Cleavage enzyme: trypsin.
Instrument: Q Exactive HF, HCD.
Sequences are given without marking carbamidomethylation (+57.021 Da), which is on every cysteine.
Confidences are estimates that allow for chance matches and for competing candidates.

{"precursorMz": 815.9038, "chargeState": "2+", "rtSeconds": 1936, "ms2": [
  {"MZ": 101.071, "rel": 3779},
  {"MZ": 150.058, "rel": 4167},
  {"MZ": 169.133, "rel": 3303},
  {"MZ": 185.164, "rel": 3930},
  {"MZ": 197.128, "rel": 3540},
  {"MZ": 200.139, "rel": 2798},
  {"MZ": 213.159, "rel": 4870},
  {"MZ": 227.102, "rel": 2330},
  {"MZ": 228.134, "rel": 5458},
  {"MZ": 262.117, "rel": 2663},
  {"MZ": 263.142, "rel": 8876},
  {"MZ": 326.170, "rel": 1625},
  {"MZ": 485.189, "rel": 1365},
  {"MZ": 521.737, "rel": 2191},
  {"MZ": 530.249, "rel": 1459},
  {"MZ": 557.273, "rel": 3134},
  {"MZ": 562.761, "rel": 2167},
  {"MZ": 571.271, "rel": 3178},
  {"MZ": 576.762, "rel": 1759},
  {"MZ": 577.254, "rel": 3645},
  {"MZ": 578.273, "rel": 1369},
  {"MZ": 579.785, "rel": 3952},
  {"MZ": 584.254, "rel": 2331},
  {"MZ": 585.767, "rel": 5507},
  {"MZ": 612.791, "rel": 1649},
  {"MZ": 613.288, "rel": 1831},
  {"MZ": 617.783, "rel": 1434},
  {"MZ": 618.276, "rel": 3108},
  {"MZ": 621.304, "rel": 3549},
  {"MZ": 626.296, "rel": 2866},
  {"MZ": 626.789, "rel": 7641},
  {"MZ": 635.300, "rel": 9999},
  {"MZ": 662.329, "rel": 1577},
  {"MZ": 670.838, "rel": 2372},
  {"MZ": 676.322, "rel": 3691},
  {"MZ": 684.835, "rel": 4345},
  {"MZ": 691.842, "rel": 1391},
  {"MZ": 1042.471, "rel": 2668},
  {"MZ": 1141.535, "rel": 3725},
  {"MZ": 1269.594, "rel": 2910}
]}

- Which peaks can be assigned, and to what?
  y(1) +M	150.058
y(2) +L	263.142
b(2) +VP	197.128
b(3) +E	326.170
b(5) +EE	584.254
b(9)	1042.471
b(9)++	521.737
b(10) +V	1141.535
b(10)++	571.271
b(11) +Q	1269.594
b(11)++	635.300
b(12)++ +V	684.835
b(10)-NH3++	562.761
b(11)-H2O++	626.296
b(11)-NH3++	626.789
b(12)-NH3++	676.322
a(2)	169.133
internal VL-CO	185.164
internal VQ-CO	200.139
internal VL	213.159
internal PE	227.102
internal VQ	228.134
internal PEEE	485.189
imm(Q)	101.071

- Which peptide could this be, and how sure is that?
  VPEEEKDTNVQVLM [99%]